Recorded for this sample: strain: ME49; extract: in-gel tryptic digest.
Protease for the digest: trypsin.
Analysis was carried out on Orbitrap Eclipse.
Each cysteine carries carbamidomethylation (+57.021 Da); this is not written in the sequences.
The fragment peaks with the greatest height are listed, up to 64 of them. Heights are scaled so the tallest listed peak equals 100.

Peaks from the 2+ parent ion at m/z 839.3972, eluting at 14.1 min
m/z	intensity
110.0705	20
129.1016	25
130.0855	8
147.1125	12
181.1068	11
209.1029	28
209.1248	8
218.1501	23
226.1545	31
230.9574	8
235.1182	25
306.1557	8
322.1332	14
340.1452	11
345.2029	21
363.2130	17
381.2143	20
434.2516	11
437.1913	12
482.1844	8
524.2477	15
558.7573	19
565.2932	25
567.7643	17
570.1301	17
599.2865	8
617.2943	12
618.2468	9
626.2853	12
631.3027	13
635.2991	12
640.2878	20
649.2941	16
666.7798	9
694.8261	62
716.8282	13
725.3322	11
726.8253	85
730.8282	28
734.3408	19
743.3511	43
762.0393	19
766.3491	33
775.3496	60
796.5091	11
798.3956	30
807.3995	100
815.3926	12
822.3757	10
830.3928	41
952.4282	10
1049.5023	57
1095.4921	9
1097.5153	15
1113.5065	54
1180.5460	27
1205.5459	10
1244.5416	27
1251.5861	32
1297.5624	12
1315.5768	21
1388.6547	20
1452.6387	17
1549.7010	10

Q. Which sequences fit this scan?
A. KPHAMPHTM[Oxidation]SYYAK, probability 99%

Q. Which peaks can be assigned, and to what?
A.
110.0705,immonium H
129.1016,y1-H2O
130.0855,y1-NH3
147.1125,y1
181.1068,internal HA-CO
209.1029,internal HA
209.1248,b2-NH3
218.1501,y2
226.1545,b2
235.1182,internal PH
306.1557,internal PHA
340.1452,internal HAM
345.2029,b3-H2O
363.2130,b3
381.2143,y3
434.2516,b4
524.2477,b9(2+)
558.7573,b10-H2O(2+)
565.2932,b5
567.7643,b10(2+)
631.3027,y5
640.2878,b11-H2O(2+)
649.2941,b11(2+)
694.8261,y12-CH4SO(2+)
726.8253,y12(2+)
730.8282,b12(2+)
743.3511,y13-CH4SO(2+)
766.3491,b13(2+)
775.3496,y13(2+)
807.3995,p-CH4SO(2+)
815.3926,y7-CH4SO
830.3928,p-H2O(2+)
1049.5023,y9-CH4SO
1095.4921,y9-H2O
1113.5065,y9
1180.5460,y10-CH4SO
1244.5416,y10
1251.5861,y11-CH4SO
1315.5768,y11
1452.6387,y12
1549.7010,y13

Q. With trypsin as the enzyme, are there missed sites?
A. No.

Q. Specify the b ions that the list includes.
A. b2, b3, b4, b5, b9, b10, b11, b12 and b13.

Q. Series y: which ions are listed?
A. y1, y2, y3, y5, y9, y10, y11, y12 and y13.